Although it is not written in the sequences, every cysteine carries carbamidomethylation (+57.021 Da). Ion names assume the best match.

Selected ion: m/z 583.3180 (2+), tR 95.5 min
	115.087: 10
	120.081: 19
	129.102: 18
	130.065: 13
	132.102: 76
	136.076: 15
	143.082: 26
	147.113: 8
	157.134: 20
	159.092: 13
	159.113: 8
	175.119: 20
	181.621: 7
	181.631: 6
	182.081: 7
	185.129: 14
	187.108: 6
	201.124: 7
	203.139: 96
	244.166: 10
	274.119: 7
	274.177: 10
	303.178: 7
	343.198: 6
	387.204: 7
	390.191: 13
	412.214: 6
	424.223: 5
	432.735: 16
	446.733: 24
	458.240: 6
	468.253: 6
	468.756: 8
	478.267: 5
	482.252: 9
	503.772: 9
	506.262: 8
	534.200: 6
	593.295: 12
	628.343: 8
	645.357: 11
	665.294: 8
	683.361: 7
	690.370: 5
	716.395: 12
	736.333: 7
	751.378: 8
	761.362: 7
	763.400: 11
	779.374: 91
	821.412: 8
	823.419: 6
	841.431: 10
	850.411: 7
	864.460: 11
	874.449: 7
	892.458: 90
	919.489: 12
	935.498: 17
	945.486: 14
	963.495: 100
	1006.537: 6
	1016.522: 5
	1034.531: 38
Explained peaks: {"b(8)": 963.495, "y(2)": 203.139, "b(6)": 779.374, "b(7)": 892.458, "y(1)": 132.102, "b(9)": 1034.531, "int. AA": 143.082, "b(7)++": 446.733, "a(8)": 935.498, "Imm-Y": 136.076, "b(8)-H2O": 945.486, "y(2)-H2O": 185.129, "b(6)++": 390.191, "Imm-W": 159.092, "b(5)": 593.295, "a(7)": 864.460, "int. AA-CO": 115.087, "y(3)": 274.177, "b(8)++": 482.252, "b(4)": 506.262, "a(6)": 751.378, "int. SWL": 387.204, "int. SW": 274.119, "b(6)-H2O": 761.362, "b(7)-H2O": 874.449, "int. SWLA": 458.240, "a(9)": 1006.537, "b(3)": 343.198, "b(9)-H2O": 1016.522, "a(4)": 478.267}
Assignment: KVDYSWLAAL (99%)
Modifications: none; Monoisotopic mass: 1164.6179 Da; Error: +3.0 ppm; Matched intensity: 70%

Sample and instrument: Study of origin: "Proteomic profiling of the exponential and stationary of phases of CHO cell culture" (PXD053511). Sample: Cricetulus griseus. Conditions of this sample: strain: CHO-K1GS (non-antibody producing); material: cell pellet; medium: CD FortiCHO with 4 mM L-glutamine; treatment: cycloheximide before harvest; dose: 100 µg/ml for 5 min; time: 96 h (exponential phase). Proteolysis was carried out with trypsin. MS2 spectra: HCD, acquired on Orbitrap Eclipse.